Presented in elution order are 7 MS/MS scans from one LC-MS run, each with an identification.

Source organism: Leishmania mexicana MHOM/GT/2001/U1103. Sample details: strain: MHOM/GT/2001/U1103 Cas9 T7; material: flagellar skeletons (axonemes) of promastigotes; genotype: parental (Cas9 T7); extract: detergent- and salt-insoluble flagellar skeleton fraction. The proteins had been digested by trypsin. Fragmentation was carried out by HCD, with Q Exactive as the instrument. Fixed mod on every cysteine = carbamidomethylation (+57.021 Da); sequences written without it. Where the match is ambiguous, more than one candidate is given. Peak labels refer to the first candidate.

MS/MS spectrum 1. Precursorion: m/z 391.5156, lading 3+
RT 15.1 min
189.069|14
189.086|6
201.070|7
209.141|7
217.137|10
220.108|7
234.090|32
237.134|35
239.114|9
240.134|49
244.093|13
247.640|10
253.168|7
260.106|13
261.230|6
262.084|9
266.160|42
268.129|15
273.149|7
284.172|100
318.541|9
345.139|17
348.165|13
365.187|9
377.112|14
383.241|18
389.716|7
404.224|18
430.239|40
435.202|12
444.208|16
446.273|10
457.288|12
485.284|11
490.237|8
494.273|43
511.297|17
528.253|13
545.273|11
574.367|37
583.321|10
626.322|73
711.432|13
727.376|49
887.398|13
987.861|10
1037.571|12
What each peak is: 284.172 (y2 +HK), 383.241 (y3 +V), 511.297 (y4 +Q), 626.322 (y5 +D), 727.376 (y6 +T), 887.398 (y7 +C), 444.208 (y7²⁺), 266.160 (y2-H2O), 494.273 (y4-NH3), 247.640 (y4-NH3²⁺), 435.202 (y7-H2O²⁺), 268.129 (b3-H2O), 209.141 (VH-CO internal), 234.090 (CT-CO internal), 237.134 (VH internal), 244.093 (DQ internal), 260.106 (VC internal), 262.084 (CT internal), 345.139 (TDQ internal), 377.112 (CTD internal)
Potential peptides:
- EGVCTDQVHK (99%)
Modifications: only the fixed ones
Error: -3.6 ppm
Protein: Heat shock protein (LMXM_32_2390, E9B478)
Neutral mass: 1171.525 Da
Order not fixed by the main ion series: E1-V3, H9-K10

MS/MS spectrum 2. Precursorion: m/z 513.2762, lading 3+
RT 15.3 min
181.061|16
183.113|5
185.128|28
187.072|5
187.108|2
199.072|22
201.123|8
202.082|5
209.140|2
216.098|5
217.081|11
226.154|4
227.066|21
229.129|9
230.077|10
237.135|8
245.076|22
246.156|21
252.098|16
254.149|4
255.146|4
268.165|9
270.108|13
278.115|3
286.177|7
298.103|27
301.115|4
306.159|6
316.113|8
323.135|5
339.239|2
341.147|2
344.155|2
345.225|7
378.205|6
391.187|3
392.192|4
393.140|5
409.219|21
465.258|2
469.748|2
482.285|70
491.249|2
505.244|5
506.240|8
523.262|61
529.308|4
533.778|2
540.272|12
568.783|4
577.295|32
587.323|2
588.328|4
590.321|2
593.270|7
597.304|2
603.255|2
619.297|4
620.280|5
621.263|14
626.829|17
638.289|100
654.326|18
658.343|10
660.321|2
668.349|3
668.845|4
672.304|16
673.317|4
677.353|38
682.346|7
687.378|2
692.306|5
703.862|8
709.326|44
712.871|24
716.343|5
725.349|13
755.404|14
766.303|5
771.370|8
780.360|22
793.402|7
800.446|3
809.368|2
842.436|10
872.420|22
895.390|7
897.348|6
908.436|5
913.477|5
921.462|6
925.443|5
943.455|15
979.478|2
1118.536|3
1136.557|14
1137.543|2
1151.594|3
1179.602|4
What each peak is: 246.156 (y2 +AR), 345.225 (y3 +V), 482.285 (y4 +H), 597.304 (y5 +D), 654.326 (y6 +G), 469.748 (y8²⁺ +QR), 533.778 (y9²⁺ +Q), 577.295 (y10²⁺ +S), 626.829 (y11²⁺ +V), 677.353 (y12²⁺ +T), 712.871 (y13²⁺ +A), 185.128 (b2 +LA), 286.177 (b3 +T), 229.129 (y2-NH3), 465.258 (y4-NH3), 793.402 (y7-NH3), 921.462 (y8-NH3), 1136.557 (y10-NH3), 568.783 (y10-NH3²⁺), 668.349 (y12-H2O²⁺), 668.845 (y12-NH3²⁺), 703.862 (y13-H2O²⁺), 268.165 (b3-H2O), 344.155 (SQQ internal)
Potential peptides:
- LATVSQQRGDHVAR (99%)
Modifications: none
Error: -3.5 ppm
Protein: Kinesin (LMXM_25_0250, E9AXA1)
Neutral mass: 1536.807 Da
Order not fixed by the main ion series: Q7-R8, A13-R14

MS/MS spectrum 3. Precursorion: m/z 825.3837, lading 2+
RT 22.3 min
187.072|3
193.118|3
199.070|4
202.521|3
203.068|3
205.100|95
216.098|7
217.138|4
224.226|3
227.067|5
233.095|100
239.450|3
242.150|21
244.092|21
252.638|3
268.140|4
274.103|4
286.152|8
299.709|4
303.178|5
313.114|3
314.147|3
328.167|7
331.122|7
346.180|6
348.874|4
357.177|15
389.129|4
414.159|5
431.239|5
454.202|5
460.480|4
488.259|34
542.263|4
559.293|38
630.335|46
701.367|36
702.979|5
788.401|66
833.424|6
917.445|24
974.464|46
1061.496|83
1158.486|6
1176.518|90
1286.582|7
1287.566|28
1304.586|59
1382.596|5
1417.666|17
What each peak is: 303.178 (y2 +QR), 431.239 (y3 +Q), 488.259 (y4 +G), 559.293 (y5 +A), 630.335 (y6 +A), 701.367 (y7 +A), 788.401 (y8 +S), 917.445 (y9 +E), 974.464 (y10 +G), 1061.496 (y11 +S), 1176.518 (y12 +D), 1304.586 (y13 +Q), 1417.666 (y14 +I), 233.095 (b2 +TM), 346.180 (b3 +I), 286.152 (y2-NH3), 542.263 (y5-NH3), 1286.582 (y13-H2O), 1287.566 (y13-NH3), 328.167 (b3-H2O), 205.100 (a2), 187.072 (GE internal), 203.068 (DS internal), 216.098 (QD-CO internal), 242.150 (IQ internal), 244.092 (QD internal), 274.103 (SGE internal), 313.114 (QDS-H2O internal), 314.147 (GQQ internal), 331.122 (QDS internal), 357.177 (IQD internal), 389.129 (DSGE internal)
Potential peptides:
- TMIQDSGESAAAGQQR (99%)
Modifications: none
Error: +3.2 ppm
Protein: Uncharacterized protein (LMXM_26_2320, E9AYL3)
Neutral mass: 1648.753 Da
Order not fixed by the main ion series: T1-M2, Q15-R16

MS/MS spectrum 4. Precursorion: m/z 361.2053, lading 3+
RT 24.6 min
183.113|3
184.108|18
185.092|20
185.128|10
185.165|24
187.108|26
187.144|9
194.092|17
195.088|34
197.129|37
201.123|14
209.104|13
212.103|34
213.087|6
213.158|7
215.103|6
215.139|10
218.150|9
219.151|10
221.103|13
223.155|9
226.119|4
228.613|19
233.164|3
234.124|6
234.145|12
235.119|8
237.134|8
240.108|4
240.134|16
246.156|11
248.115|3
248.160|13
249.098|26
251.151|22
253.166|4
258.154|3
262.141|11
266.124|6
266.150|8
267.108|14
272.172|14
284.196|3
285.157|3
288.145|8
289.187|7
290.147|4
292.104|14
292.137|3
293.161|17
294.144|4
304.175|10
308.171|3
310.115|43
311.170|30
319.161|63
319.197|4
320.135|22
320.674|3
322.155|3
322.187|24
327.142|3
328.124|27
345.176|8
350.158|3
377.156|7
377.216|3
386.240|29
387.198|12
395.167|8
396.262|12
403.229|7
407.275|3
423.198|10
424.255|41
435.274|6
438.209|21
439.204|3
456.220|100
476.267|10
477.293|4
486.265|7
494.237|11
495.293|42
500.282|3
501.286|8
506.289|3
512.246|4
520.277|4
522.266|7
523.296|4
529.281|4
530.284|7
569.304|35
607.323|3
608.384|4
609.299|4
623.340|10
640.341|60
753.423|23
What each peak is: 262.141 (y2 +DK), 319.161 (y3 +G), 456.220 (y4 +H), 228.613 (y4²⁺), 569.304 (y5 +I), 285.157 (y5²⁺), 640.341 (y6 +A), 320.674 (y6²⁺), 753.423 (y7 +L), 377.216 (y7²⁺), 438.209 (y4-H2O), 212.103 (b2-H2O), 213.087 (b2-NH3), 311.170 (b3-H2O), 424.255 (b4-H2O), 495.293 (b5-H2O), 284.196 (VLA internal), 308.171 (IHG internal), 310.115 (HGD internal), 322.187 (AIH internal), 423.198 (IHGD internal), 435.274 (LAIH internal)
Potential peptides:
- QTVLAIHGDK (99%)
Modifications: none
Error: +1.2 ppm
Protein: RNA helicase (LMXM_07_0340, E9AL45)
Neutral mass: 1080.594 Da
Order not fixed by the main ion series: Q1-V3, D9-K10

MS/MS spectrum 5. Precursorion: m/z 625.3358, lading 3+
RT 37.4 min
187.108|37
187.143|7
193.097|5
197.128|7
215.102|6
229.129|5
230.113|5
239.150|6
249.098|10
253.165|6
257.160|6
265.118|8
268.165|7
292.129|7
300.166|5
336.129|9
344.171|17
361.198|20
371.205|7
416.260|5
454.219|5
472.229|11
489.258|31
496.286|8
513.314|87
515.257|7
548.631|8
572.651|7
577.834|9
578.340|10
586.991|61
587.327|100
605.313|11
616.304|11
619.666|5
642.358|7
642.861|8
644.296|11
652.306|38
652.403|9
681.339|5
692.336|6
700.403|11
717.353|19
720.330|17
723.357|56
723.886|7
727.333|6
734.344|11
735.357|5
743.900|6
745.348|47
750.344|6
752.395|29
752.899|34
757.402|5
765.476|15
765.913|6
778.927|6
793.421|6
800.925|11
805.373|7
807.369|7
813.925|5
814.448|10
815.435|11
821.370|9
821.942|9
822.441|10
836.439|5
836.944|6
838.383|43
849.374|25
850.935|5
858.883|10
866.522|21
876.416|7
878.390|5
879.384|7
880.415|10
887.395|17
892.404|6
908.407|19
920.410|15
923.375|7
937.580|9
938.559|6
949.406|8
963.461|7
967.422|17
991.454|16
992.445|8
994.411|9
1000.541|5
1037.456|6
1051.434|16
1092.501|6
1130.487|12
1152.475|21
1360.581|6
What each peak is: 416.260 (y4), 513.314 (y5 +P), 257.160 (y5²⁺), 577.834 (y11²⁺), 642.358 (y12²⁺ +E), 723.886 (y13²⁺ +Y), 752.395 (y14²⁺ +G), 586.991 (y16³⁺ +VR), 215.102 (b2 +DV), 371.205 (b3 +R), 720.330 (b6 +GYE), 849.374 (b7 +E), 920.410 (b8 +A), 991.454 (b9 +A), 1092.501 (b10 +T), 681.339 (b12²⁺ +LR), 229.129 (y2-NH3), 300.166 (y3-NH3), 496.286 (y5-NH3), 765.476 (y7-NH3), 866.522 (y8-NH3), 821.942 (y15-NH3²⁺), 187.108 (a2), 692.336 (a6), 268.165 (PVA internal), 578.340 (y11²⁺ isotope), 587.327 (y16³⁺ isotope), 642.861 (y12²⁺ isotope), 752.899 (y14²⁺ isotope), 822.441 (y15-NH3²⁺ isotope)
Potential peptides:
- DVRGYEEAATLRPVAAR (99%)
Modifications: none
Error: +2.6 ppm
Neutral mass: 1872.986 Da
Order not fixed by the main ion series: L11-R12, V14-R17
Probable second peptide in the scan: TGAERTEYEDAYQWR, 3+, precursor 625.62. Ions: 230.113 (b3), 361.198 (y2), 489.258 (y3), 515.257 (b5), 616.304 (b6), 723.357 (y5), 745.348 (b7), 838.383 (y6), 908.407 (b8), 967.422 (y7), 1037.456 (b9), 1130.487 (y8), 1152.475 (b10), 1360.581 (y10)

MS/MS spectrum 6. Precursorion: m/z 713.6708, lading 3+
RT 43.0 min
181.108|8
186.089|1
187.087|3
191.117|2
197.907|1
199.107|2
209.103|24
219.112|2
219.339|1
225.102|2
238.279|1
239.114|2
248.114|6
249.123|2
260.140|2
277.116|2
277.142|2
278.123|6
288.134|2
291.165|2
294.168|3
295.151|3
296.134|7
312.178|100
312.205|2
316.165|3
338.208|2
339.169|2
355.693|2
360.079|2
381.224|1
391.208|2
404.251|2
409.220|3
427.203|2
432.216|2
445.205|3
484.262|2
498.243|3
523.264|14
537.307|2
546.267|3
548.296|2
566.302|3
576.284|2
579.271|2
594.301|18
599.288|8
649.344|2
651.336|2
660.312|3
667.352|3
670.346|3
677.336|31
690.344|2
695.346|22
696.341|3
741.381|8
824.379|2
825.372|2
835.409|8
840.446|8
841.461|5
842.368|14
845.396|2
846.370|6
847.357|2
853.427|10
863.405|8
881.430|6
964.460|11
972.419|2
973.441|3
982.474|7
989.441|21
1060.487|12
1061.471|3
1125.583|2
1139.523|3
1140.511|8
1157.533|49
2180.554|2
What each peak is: 312.178 (y2 +HR), 427.203 (y3 +D), 498.243 (y4 +A), 599.288 (y5 +T), 842.368 (y7 +EN), 989.441 (y8 +F), 1060.487 (y9 +A), 1157.533 (y10 +P), 579.271 (y10²⁺), 209.103 (b2 +HA), 296.134 (b3 +S), 409.220 (b4 +L), 523.264 (b5 +N), 594.301 (b6 +A), 695.346 (b7 +T), 881.430 (b8 +W), 982.474 (b9 +T), 294.168 (y2-H2O), 295.151 (y2-NH3), 824.379 (y7-H2O), 972.419 (y8-NH3), 1139.523 (y10-H2O), 1140.511 (y10-NH3), 278.123 (b3-H2O), 391.208 (b4-H2O), 576.284 (b6-H2O), 677.336 (b7-H2O), 339.169 (b7-H2O²⁺), 863.405 (b8-H2O), 432.216 (b8-H2O²⁺), 964.460 (b9-H2O), 181.108 (a2), 381.224 (a4), 566.302 (a6), 667.352 (a7), 853.427 (a8), 186.089 (NA internal), 191.117 (AF-CO internal), 199.107 (TP internal), 219.112 (AF internal), 249.123 (FE-CO internal), 260.140 (TW-CO internal), 277.116 (FE internal), 288.134 (TW internal), 316.165 (PAF internal), 445.205 (PAFE internal)
Potential peptides:
- HASLNATWTPAFENTADHR (99%)
Modifications: none
Error: -1.1 ppm
Protein: Uncharacterized protein (LMXM_11_0740, E9ANL9)
Neutral mass: 2137.991 Da
Order not fixed by the main ion series: H1-A2, E13-N14, H18-R19

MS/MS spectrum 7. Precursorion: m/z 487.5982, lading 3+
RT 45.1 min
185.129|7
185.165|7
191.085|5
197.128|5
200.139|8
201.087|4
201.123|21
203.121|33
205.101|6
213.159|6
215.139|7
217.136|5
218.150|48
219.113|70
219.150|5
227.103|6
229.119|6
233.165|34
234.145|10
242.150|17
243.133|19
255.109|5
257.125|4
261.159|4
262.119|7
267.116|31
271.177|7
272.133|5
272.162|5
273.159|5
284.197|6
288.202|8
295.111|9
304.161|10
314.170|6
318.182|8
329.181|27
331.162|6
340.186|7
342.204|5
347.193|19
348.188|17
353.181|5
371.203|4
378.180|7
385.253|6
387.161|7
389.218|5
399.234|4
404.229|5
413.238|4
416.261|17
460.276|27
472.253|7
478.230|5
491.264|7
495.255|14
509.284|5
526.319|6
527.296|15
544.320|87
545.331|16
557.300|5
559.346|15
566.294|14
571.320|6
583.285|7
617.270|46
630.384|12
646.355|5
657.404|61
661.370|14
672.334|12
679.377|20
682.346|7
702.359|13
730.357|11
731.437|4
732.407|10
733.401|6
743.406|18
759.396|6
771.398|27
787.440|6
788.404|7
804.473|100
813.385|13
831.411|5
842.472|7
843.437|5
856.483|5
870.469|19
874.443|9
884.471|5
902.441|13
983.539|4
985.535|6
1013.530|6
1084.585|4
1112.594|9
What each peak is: 218.150 (y2 +AK), 347.193 (y3 +E), 460.276 (y4 +I), 559.346 (y5 +V), 630.384 (y6 +A), 731.437 (y7 +T), 617.270 (b5), 730.357 (b6 +I), 831.411 (b7 +T), 902.441 (b8 +A), 200.139 (y2-H2O), 201.123 (y2-NH3), 329.181 (y3-H2O), 813.385 (b7-H2O), 203.121 (a2), 702.359 (a6), 874.443 (a8), 272.162 (TAV internal), 284.197 (AVI internal), 314.170 (IEA internal), 342.204 (VIE internal), 371.203 (VDR internal), 387.161 (DRD internal), 413.238 (AVIE internal)
Potential peptides:
- MVDRDITAVIEAK (99%)
Modifications: none
Error: +1.6 ppm
Protein: Paraflagellar rod protein-like protein (LMXM_27_1850, E9AZ87)
Neutral mass: 1459.773 Da
Order not fixed by the main ion series: M1-D5, A12-K13